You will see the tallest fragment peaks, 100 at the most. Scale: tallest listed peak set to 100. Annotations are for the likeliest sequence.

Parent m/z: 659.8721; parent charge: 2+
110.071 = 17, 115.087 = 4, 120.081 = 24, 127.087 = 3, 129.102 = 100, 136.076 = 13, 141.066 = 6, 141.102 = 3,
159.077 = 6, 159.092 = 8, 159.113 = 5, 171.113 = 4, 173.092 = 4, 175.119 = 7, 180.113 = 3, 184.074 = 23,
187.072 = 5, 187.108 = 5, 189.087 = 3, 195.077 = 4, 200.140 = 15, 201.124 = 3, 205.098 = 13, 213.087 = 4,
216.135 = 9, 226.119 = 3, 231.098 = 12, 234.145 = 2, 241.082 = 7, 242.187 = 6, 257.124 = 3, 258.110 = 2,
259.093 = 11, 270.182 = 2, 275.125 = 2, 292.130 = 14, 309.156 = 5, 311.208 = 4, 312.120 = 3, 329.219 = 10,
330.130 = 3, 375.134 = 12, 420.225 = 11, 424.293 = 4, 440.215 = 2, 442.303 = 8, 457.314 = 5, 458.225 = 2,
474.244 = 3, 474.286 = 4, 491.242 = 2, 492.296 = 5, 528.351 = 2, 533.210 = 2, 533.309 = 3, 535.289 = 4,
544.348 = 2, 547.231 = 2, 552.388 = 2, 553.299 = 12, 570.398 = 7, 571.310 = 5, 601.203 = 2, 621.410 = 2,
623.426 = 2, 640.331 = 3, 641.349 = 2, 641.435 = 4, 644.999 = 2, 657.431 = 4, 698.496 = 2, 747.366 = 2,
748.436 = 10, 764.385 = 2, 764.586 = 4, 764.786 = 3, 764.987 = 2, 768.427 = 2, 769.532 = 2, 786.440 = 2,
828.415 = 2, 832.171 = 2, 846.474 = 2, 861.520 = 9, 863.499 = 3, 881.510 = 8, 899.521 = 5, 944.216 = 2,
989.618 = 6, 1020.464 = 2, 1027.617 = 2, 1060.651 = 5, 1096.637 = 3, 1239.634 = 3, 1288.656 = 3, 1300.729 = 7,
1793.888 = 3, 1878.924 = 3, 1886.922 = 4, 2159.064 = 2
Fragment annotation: W immonium at 159.092, y1 at 205.098, a2 at 231.098, b2-H2O at 241.082, b2 at 259.093, y2 at 292.130, int KLS-H2O at 311.208, b3-H2O at 312.120, int KLS at 329.219, b3 at 330.130, y3 at 420.225, b4-H2O at 440.215, int LSKI at 442.303, int KLSK at 457.314, b4 at 458.225, y4 at 533.309, b5-H2O at 553.299, b5 at 571.310, b6-H2O at 640.331, y6 at 748.436, b7-H2O at 768.427, b7 at 786.440, y7 at 861.520, b8-H2O at 881.510, b8 at 899.521, y8 at 989.618, b9 at 1027.617, y9 at 1060.651, b10-H2O at 1096.637
Sequences that fit:
1. EEAKLSKIKSW | 0.99
Modified residues: none
Formula: C60H99N15O18
Calculated mass: 1317.7293 Da
Intensity explained: 31%
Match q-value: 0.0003
Protein: Prolyl 4-hydroxylase subunit alpha-2 (P4HA2, O15460)
Observed mass: 1317.730 Da

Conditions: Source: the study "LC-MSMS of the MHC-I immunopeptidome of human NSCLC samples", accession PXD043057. The sample comes from Homo sapiens. Sample details: material: lung tumor tissue; clinical group: non-small cell lung carcinoma; extract: MHC class I immunoprecipitation (W6/32), eluted peptides. Which protease was used? None; the peptides were measured undigested. The spectra were recorded on orbitrap.